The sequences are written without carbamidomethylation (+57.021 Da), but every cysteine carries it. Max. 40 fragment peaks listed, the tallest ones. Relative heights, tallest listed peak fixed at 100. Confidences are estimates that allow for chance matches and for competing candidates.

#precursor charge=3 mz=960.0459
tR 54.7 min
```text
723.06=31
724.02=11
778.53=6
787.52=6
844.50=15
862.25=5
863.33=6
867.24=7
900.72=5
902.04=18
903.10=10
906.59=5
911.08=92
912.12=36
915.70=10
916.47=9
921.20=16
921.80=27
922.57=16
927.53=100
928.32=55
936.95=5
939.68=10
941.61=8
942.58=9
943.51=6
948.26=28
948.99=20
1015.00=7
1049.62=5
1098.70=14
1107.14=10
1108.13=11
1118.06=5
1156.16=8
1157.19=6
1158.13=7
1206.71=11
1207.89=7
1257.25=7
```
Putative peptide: YSDTTDS[Phospho]DPENEPFDEDQHSQITK
Confidence: medium, 65%
Also possible: YSDTTDSDPENEPFDEDQHS[Phospho]QITK (very low, 10%); YSDTTDSDPENEPFDEDQHSQIT[Phospho]K (very low, 5%)
The fragments leave the site open.
Measured neutral mass: 2877.116 Da
Fragment matches, taking the likeliest candidate: 723.06 y12++, 787.52 y13++, 844.50 y14++, 1015.00 y17++, 1098.70 y18++, 1156.16 y19++, 1206.71 y20++, 1257.25 y21++, 778.53 y13-H2O++, 1049.62 y18-H3PO4++, 1107.14 y19-H3PO4++, 867.24 b8-H3PO4+, 927.53 prec-H3PO4+++

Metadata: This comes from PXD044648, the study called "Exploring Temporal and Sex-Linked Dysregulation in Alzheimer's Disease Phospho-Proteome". Source organism: Mus musculus. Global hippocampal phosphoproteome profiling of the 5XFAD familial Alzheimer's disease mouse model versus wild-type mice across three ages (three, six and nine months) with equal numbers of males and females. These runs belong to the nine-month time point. Conditions of this sample: material: hippocampus; time: 9 months of age; extract: TiO2-enriched phosphopeptides. The sample was digested using trypsin. Data were collected with CID fragmentation on LTQ Orbitrap Elite. Fragments were measured at unit resolution, so match them within 0.5 m/z.